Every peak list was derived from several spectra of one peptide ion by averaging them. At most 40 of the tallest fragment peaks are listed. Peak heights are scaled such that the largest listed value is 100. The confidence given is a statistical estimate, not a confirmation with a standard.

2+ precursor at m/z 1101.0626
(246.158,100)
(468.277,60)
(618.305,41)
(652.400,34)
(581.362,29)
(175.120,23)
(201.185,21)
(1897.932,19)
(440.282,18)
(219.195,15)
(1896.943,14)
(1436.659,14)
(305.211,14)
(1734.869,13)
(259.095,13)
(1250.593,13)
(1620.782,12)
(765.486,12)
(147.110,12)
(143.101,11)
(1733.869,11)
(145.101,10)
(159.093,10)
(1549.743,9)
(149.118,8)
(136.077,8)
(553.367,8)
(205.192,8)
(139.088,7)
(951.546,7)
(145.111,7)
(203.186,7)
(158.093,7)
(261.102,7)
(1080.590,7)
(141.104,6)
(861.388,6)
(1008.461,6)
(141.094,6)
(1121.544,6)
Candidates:
  (+304.21)-YLAIADELFGADWADAR (0.99)
Modified residues: an iTRAQ 8-plex tag on the N-terminus
Elemental formula: C94[13C]7H149N24[15N]O30
Monoisotopic mass: 2200.1107 Da
Bonds covered: 11 of 16
Taxon: Escherichia coli
Assigned peaks: [(136.08, "Y immonium"), (158.09, "y1-17"), (159.09, "W immonium"), (175.12, "y1"), (246.16, "y2"), (305.21, "cleaved tag"), (440.28, "a1"), (468.28, "b1"), (553.37, "a2"), (581.36, "b2"), (618.31, "y5"), (652.40, "b3"), (765.49, "b4"), (861.39, "y8"), (951.55, "b6"), (1008.46, "y9"), (1080.59, "b7"), (1121.54, "y10"), (1250.59, "y11"), (1436.66, "y13"), (1549.74, "y14"), (1620.78, "y15"), (1733.87, "y16"), (1734.87, "y16 isotope")]

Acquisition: Organism: Escherichia coli. Fragmentation: HCD.